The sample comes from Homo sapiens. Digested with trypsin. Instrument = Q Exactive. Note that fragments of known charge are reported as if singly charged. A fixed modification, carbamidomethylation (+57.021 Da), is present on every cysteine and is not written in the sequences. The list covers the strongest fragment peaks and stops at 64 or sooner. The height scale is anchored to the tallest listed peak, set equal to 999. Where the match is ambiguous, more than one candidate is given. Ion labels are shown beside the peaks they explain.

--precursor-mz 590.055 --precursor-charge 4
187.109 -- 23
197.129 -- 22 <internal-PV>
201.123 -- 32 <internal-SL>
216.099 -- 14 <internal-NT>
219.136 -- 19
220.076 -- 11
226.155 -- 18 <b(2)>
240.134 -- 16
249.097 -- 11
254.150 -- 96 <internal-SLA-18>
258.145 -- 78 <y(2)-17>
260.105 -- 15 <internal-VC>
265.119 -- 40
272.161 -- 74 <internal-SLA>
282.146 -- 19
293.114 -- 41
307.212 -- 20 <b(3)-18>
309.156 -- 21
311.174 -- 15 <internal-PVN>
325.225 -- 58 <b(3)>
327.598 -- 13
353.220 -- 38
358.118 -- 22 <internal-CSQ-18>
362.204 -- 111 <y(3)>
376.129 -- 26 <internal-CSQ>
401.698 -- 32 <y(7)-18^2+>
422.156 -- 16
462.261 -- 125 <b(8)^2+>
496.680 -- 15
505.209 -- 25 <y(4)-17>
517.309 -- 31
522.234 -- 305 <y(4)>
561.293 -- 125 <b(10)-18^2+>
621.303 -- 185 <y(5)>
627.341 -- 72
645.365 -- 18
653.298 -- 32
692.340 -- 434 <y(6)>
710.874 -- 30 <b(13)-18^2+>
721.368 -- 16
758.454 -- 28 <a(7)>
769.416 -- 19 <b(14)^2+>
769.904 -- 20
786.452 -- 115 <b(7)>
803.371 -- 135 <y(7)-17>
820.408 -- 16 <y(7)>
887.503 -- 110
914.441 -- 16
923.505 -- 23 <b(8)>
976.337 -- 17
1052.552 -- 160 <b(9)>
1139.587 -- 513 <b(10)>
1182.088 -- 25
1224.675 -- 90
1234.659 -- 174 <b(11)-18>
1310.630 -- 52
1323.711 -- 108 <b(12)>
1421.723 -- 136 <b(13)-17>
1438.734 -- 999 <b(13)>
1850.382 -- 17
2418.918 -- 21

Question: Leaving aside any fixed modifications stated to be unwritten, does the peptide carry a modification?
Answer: No, none.

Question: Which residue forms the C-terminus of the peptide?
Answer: That is lysine (K).

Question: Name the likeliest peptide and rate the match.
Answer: KPVNTFVHESLADVQAVCSQK (confident, 99%)